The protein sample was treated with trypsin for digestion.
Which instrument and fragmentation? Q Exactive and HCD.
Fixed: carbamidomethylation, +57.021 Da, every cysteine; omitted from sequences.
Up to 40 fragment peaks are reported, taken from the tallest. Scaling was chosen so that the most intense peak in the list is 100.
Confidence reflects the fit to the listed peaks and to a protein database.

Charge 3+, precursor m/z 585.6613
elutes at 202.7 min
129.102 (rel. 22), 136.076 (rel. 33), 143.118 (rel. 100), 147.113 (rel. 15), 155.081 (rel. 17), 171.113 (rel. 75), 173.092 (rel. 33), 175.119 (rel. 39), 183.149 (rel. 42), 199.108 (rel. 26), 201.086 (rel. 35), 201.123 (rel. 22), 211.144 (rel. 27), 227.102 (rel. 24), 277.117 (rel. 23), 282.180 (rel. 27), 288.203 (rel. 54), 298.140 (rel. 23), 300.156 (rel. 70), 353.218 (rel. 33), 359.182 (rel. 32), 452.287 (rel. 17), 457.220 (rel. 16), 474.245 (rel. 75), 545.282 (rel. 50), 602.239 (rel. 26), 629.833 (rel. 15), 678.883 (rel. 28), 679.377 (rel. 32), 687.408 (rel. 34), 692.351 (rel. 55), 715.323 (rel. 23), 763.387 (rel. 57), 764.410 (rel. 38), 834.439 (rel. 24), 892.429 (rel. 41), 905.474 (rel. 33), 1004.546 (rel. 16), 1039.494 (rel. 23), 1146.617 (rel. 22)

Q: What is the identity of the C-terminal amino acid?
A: Lysine, K.

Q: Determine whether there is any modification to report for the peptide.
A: Yes. On the peptide: oxidation on M11.

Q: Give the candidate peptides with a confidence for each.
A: GIEVPIAAVAM[+15.9949]GAAVIEK, probability 99%

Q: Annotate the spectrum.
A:
- 129.102: y1-H2O
- 143.118: a2
- 147.113: y1
- 171.113: b2
- 282.180: PIA internal
- 300.156: b3
- 353.218: PIAA internal
- 452.287: PIAAV internal
- 678.883: y14 2+
- 687.408: y7
- 834.439: y8
- 905.474: y9
- 1004.546: y10
- 1146.617: y12

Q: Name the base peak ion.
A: m/z 143.118 represents a2, namely the first 2 residues (GI), charge 1+, minus CO.

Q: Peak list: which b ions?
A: b2 and b3.

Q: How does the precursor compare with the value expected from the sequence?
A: Theoretical m/z = 585.6622, thus error = -1.6 ppm.